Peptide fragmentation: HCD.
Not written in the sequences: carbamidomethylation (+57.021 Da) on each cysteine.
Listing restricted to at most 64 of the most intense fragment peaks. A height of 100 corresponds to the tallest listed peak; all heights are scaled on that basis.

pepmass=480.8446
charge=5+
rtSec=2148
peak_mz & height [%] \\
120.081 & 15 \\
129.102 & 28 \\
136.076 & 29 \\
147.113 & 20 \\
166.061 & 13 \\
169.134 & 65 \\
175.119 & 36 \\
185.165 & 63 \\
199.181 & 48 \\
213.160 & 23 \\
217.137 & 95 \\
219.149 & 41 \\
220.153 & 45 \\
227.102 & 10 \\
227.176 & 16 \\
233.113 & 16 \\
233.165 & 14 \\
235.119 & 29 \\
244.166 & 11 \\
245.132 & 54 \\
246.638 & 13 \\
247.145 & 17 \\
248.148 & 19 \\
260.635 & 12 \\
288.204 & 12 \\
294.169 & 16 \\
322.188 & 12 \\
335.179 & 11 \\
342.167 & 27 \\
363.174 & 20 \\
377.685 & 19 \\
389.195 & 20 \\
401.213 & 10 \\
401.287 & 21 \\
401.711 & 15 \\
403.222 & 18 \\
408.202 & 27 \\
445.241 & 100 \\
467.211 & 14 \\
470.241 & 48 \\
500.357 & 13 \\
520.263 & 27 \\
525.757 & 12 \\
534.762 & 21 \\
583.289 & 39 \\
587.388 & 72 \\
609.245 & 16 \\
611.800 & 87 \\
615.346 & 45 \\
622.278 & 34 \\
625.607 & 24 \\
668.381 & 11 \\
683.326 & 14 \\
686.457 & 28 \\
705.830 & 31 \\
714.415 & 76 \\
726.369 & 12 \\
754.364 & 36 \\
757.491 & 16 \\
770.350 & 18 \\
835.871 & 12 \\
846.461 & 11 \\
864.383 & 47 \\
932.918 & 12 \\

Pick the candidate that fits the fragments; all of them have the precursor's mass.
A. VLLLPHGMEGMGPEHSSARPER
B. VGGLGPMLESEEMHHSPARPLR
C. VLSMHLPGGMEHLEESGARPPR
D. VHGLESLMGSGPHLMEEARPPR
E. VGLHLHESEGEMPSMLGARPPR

Candidate A.

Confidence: 99%
Explained peaks:
| m/z | ion |
|---|---|
| 175.119 | y1 +R |
| 401.213 | y3 +PE |
| 401.711 | y7^2 |
| 470.241 | y8^2 +H |
| 534.762 | y9^2 +E |
| 583.289 | y10^2 +P |
| 389.195 | y10^3 |
| 611.800 | y11^2 +G |
| 408.202 | y11^3 |
| 705.830 | y13^2 +GM |
| 770.350 | y14^2 +E |
| 835.871 | y15^2 +M |
| 864.383 | y16^2 +G |
| 932.918 | y17^2 +H |
| 622.278 | y17^3 |
| 213.160 | b2 +VL |
| 525.757 | y9-H2O^2 |
| 185.165 | a2 |
| 609.245 | internal PHGMEG |